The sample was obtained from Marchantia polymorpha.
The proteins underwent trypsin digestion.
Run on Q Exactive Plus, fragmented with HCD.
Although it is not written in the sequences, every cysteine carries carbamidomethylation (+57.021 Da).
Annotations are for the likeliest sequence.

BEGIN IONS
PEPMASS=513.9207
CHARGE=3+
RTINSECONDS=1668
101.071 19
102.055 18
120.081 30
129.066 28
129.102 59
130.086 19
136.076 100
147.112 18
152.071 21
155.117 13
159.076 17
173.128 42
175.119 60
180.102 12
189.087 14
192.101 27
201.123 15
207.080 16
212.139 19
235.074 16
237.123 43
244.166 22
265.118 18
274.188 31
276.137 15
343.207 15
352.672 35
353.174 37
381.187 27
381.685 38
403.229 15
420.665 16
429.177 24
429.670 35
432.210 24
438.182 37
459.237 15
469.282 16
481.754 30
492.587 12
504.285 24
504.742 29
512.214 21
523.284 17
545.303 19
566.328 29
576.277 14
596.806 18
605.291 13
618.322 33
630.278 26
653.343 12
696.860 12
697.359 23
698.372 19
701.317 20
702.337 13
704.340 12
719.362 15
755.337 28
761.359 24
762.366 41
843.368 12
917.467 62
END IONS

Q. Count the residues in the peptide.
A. Residue count: 13.

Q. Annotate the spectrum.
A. y1 +R 175.119, y2 +V 274.188, y3 +E 403.229, y5 +NT 618.322, y6 +T 719.362, y8 +PT 917.467, y8(2+) 459.237, y9(2+) +K 523.284, y10(2+) +M[+15.9949] 596.806, y11(2+) +L 653.343, y12(2+) +S 696.860, b2 +M[+15.9949]S 235.074, b6-H2O 702.337, a2 207.080, prec-CH4SO(3+) 492.587, imm E 102.055

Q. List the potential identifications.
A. M[+15.9949]SLM[+15.9949]KPTTNTEVR
Posterior probability: 99%

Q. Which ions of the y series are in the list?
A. y1, y2, y3, y5, y6, y8, y9, y10, y11 and y12.

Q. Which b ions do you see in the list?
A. b2.

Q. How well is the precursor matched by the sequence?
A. The theoretical m/z is 513.9217, which gives an error of -1.9 ppm.

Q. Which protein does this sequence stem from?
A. Peroxidase (AXG93_2956s1350, A0A176WD29), residues 312 to 324.